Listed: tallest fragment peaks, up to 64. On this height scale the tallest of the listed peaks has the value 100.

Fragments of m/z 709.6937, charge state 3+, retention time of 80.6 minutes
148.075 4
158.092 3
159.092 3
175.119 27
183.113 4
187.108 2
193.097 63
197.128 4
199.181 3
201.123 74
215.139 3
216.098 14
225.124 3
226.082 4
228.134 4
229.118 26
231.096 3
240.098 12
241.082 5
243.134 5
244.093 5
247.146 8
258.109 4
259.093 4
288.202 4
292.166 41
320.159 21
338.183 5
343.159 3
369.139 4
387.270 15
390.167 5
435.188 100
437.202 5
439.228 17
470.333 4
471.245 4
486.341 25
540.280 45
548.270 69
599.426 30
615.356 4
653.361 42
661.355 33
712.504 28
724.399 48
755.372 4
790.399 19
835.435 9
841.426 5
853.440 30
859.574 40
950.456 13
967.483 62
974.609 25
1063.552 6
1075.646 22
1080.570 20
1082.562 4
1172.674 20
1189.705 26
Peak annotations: b3 (435.188), internal-DL-CO (201.123), b4 (548.270), a1 (193.097), y8 (967.483), y6 (724.399), y4 (540.280), y5 (653.361), a2 (292.166), b5 (661.355), y7 (853.440), y1 (175.119), internal-DL (229.118), b2 (320.159), y9 (1080.570), b6 (790.399), y3 (439.228), internal-NE-CO (216.098), y8-NH3 (950.456), internal-EQ-H2O (240.098), y7-H2O (835.435), y9-NH3 (1063.552), y2 (338.183), internal-EE-H2O (241.082), internal-IE (243.134), internal-NE (244.093), internal-DLIE (471.245), internal-LT-H2O (197.128), internal-LN (228.134), internal-NE-H2O (226.082), internal-EE (259.093), internal-EQ (258.109), internal-LT (215.139), internal-EE-CO (231.096), internal-IE-H2O (225.124), y1-NH3 (158.092)
Sequences that fit: {"[Carbamidomethyl]-YVDLIEEQLNEALTTYR": "75%"}
Measured neutral mass: 2126.059 Da

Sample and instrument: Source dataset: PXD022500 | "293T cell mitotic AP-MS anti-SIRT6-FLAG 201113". The specimen is from Homo sapiens. The study asks how SIRT6 and the anaphase-promoting complex (APC/C) regulate each other during mitosis. HEK293T cells stably expressing FLAG-tagged SIRT6 or an empty vector were arrested in mitosis with paclitaxel, and anti-FLAG immunoprecipitates were analysed by affinity purification mass spectrometry to find SIRT6 interaction partners. enzyme=trypsin. Tandem mass spectra were obtained on Q Exactive HF by means of HCD fragmentation.